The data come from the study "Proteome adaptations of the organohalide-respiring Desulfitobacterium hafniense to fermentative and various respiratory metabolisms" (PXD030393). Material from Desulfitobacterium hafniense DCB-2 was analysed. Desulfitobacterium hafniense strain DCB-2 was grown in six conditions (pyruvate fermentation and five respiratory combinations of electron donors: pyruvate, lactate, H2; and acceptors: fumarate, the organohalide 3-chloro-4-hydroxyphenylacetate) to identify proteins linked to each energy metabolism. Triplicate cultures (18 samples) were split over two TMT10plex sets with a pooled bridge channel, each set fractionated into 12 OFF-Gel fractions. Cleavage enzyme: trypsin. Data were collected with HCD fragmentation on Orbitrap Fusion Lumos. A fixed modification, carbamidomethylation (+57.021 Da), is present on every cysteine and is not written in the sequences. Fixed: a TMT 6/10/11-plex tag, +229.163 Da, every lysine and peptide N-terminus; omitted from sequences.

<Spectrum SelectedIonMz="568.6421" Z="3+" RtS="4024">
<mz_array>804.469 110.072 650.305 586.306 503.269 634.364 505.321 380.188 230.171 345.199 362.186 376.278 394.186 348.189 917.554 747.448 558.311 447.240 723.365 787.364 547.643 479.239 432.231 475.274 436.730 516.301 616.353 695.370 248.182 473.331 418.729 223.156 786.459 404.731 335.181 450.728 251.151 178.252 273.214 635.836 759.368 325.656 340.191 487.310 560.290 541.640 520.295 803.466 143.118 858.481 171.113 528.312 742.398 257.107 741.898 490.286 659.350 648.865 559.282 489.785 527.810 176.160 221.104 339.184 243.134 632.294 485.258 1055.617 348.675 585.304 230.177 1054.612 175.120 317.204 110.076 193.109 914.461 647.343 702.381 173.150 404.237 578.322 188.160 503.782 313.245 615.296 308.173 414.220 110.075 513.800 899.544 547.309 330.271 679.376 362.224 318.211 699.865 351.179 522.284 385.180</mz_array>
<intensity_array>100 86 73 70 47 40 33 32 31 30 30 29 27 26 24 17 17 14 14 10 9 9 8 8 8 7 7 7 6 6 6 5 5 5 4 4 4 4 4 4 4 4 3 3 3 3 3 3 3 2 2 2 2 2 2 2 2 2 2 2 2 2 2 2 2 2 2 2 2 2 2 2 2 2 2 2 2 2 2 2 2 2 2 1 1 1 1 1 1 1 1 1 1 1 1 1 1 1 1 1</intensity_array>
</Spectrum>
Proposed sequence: N[Deamidated]SAM[Oxidation]HLGLEEK, high
PTMs: deamidation on N1 and oxidation on M4
Molecular formula: C67[13C]8H124N16[15N]2O24S
Theoretical neutral mass: 1702.8966 Da
Precursor mass error: +4.6 ppm
Explained intensity: 73%
Bonds covered: 10 of 10
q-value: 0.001
Source protein: Quinolinate synthase (nadA, B8FY93)
Species: Desulfitobacterium hafniense
Residues the ladder does not order: none
Assigned peaks:
* 110.072 = imm. H
* 143.118 = internal-LG-28
* 171.113 = internal-LG
* 223.156 = internal-HL-28
* 230.171 = whole tag
* 243.134 = internal-LE
* 251.151 = internal-HL
* 308.173 = internal-HLG
* 317.204 = a1
* 345.199 = b1
* 376.278 = y1
* 385.180 = b5-18(2+)
* 394.186 = b5(2+)
* 404.237 = a2
* 414.220 = b2-18
* 432.231 = b2
* 450.728 = b6(2+)
* 475.274 = a3
* 479.239 = b7(2+)
* 485.258 = b3-18
* 487.310 = y2-18
* 503.269 = b3
* 505.321 = y2
* 527.810 = y7(2+)
* 528.312 = y7(2+)+i
* 547.309 = parent-64(3+)
* 586.306 = b4-64
* 616.353 = y3-18
* 632.294 = b4-18
* 634.364 = y3
* 650.305 = b4
* 723.365 = b5-64
* 747.448 = y4
* 759.368 = a5
* 786.459 = y5-18
* 787.364 = b5
* 804.469 = y5
* 899.544 = y6-18
* 917.554 = y6
* 1054.612 = y7
* 1055.617 = y7+i